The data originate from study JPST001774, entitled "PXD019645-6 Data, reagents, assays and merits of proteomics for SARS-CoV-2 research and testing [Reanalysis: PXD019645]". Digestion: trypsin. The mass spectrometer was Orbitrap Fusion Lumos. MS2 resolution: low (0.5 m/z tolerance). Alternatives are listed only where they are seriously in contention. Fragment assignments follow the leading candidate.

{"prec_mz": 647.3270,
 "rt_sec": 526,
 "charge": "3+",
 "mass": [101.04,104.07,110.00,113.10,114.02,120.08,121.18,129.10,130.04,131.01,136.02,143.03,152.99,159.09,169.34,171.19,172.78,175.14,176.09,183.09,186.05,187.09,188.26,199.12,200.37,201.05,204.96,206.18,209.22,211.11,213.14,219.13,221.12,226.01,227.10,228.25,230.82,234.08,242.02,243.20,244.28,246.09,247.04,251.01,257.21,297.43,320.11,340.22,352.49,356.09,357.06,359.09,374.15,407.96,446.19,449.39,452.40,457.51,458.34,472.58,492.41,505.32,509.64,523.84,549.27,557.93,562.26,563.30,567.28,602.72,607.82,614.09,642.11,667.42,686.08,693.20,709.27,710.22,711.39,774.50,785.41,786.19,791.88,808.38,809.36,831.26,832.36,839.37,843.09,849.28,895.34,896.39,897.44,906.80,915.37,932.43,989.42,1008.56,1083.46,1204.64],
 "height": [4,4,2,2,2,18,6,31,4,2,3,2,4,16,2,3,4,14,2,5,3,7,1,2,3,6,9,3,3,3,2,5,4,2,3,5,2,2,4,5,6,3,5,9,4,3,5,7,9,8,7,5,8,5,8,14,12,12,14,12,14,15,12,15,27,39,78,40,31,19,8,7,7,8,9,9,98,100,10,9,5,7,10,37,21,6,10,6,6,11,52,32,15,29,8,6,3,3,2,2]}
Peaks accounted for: y1 = 175.14, y2 = 246.09, y3 = 374.15, y4 = 505.32, y5 = 562.26, y6 = 709.27, y7 = 808.38, y8 = 895.34, y9 = 1008.56, y15(2+) = 791.88, y16(2+) = 849.28, y17(2+) = 906.80, b3 = 359.09, b7 = 774.50, b8 = 831.26, b9 = 932.43, b11(2+) = 567.28, y3-18 = 356.09, b2-18 = 226.01, b2-17 = 227.10, b11-18(2+) = 557.93, a1 = 101.04, immonium M = 104.07, immonium F = 120.08, y7 isotope = 809.36, y8 isotope = 896.39
Leading candidate: KDDRTGTGTLSVFGMQAR (99%)
Modified residues: none | Theoretical neutral mass: 1938.9582 Da | Intensity explained: 46% | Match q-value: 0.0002